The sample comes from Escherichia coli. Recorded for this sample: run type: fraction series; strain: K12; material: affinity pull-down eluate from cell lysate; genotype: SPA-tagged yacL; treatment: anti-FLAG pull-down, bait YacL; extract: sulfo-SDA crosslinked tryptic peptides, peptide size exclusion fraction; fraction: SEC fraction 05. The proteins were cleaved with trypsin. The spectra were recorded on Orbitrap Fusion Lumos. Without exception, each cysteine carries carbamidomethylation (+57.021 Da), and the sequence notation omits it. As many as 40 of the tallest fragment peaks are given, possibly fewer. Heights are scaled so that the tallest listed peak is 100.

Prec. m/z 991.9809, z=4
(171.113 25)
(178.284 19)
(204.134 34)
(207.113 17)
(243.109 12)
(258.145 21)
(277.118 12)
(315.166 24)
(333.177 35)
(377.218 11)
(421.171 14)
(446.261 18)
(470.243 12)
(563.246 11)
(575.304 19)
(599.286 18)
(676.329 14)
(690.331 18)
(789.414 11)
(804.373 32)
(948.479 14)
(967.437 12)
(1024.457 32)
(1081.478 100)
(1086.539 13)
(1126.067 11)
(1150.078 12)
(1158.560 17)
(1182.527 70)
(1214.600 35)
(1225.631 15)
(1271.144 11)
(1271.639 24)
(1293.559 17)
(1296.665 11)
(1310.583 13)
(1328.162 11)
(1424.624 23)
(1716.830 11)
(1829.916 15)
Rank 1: IGSFEAALLAYVDRDHAPLMQEINQTGGYNDEIEGK, probability 99%
Chemical formula: C173H266N46O59S
Calculated monoisotopic mass: 3963.8949 Da
Share of listed intensity explained: 82%
Backbone bonds with an ion: 19 of 35
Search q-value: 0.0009
From protein: ATP synthase subunit alpha (atpA, P0ABB2)
Location: 464-499
Observed mass: 3963.894 Da
Order taken from the database: I1-G2, F4-A7, L9-A17, P18-Q21, G35-K36
Annotated peaks: 1081.478 is y10; 1182.527 is y11; 1214.600 is b22++; 333.177 is y3; 204.134 is y2; 1024.457 is y9; 804.373 is y7; 171.113 is b2; 1271.639 is b23++ M+1; 315.166 is y3-H2O; 1424.624 is y13; 258.145 is b3; 575.304 is y5; 446.261 is y4; 599.286 is int PLMQE; 690.331 is y6; 1293.559 is y12-NH3; 1829.916 is b17; 676.329 is b7; 421.171 is int GSFE; 1310.583 is y12; 470.243 is int PLMQ; 277.118 is int FE; 243.109 is int NQ; 1150.078 is b21++; 967.437 is y8; 789.414 is b8; 1271.144 is b23++; 1328.162 is b24++